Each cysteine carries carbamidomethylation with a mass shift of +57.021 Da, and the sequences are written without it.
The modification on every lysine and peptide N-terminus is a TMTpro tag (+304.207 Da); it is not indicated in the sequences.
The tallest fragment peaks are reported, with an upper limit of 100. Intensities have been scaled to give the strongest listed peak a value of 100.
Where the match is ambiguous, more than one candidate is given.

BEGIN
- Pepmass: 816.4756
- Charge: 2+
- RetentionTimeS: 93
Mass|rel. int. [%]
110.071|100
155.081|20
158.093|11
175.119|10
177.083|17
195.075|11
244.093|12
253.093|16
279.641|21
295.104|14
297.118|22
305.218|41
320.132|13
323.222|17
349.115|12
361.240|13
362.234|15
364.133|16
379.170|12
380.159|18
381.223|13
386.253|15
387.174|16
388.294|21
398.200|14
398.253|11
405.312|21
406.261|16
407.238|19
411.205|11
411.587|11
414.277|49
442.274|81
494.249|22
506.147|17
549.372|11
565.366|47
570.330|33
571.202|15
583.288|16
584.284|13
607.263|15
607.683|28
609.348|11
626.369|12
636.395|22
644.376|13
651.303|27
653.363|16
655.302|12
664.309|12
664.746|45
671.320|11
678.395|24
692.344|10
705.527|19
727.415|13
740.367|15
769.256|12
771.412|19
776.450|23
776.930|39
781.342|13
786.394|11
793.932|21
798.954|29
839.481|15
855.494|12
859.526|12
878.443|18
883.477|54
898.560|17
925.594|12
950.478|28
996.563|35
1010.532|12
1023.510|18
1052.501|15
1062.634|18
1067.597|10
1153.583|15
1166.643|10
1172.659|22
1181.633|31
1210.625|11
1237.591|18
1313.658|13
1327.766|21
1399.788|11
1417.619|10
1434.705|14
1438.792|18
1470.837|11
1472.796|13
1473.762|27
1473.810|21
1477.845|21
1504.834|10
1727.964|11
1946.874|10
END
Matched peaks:
ion	m/z
y2 +NK	565.366
y3 +A	636.395
y7	1062.634
b1 +H	442.274
b2 +Q	570.330
b5 +GQQ	883.477
b6 +L	996.563
b7 +A	1067.597
b8 +N	1181.633
b3-H2O	609.348
a1	414.277
H immonium	110.071
tag ion	305.218
Plausible peptides:
  HQGQQLANK [0.98]
Theoretical neutral mass: 1630.9400 Da | Precursor error: -2.1 ppm | Share of listed intensity explained: 27% | Cleavages seen: 6 of 8 | Protein: Rho GTPase-activating protein 5 (ARHGAP5, Q13017) | Organism: Homo sapiens | Observed mass: 1630.937 Da | Residues the ladder does not order: G3-Q5

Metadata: Taxonomy: Homo sapiens. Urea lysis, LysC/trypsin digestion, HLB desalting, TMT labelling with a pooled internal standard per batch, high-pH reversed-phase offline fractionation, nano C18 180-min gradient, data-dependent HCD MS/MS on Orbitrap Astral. Sample conditions: run type: fraction series; material: spinal cord tissue; extract: high-pH reversed-phase peptide fraction; fraction: 86. Digestion: trypsin. Acquired on Orbitrap Astral with HCD.